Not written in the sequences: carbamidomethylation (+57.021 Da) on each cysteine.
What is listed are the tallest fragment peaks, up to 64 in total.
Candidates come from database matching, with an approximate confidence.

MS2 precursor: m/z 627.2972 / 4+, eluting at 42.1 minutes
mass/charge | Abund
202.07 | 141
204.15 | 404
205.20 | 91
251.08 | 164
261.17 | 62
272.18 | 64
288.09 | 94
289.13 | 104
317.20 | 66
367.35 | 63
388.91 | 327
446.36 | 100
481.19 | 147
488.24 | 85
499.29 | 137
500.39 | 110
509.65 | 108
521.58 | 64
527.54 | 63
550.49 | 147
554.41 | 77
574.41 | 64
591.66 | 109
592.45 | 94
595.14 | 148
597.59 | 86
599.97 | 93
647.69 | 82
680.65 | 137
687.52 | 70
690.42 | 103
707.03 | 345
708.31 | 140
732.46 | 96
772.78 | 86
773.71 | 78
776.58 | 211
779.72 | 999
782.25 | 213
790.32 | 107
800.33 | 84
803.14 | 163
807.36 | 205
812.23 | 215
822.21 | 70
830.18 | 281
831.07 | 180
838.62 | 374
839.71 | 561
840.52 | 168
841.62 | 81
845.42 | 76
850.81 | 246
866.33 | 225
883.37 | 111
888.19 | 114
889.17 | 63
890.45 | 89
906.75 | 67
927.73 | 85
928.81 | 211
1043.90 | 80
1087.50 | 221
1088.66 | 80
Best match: VAYSDDGVTWTEYKDPETSKSK 99%
Precursor mass error: +2.0 ppm
Backbone bonds with an ion: 10 of 21
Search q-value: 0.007
Observed mass: 2505.160 Da
Order taken from the database: V1-A2, T9-W10, T11-K14, P16-E17, T18-K22
Explained peaks: 388.91 -> y_7²⁺ | 446.36 -> y_8²⁺ | 550.49 -> y_5 | 707.03 -> y_12²⁺ | 708.31 -> b_7 | 776.58 -> y_7 | 779.72 -> y_20³⁺ | 807.36 -> b_8 | 850.81 -> y_14²⁺ | 866.33 -> b_15²⁺ | 890.45 -> b_9-H2O | 928.81 -> y_16²⁺ | 1043.90 -> y_18²⁺ | 1087.50 -> y_19²⁺

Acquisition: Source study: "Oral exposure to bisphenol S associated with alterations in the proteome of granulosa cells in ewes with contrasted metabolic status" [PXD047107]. Source organism: Ovis aries. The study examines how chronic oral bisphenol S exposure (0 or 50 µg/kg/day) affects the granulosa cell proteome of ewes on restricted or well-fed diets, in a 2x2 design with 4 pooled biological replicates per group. Proteins were digested with trypsin. MS used: LTQ Orbitrap Velos. Fragment masses are of low resolution, good to about 0.5 m/z.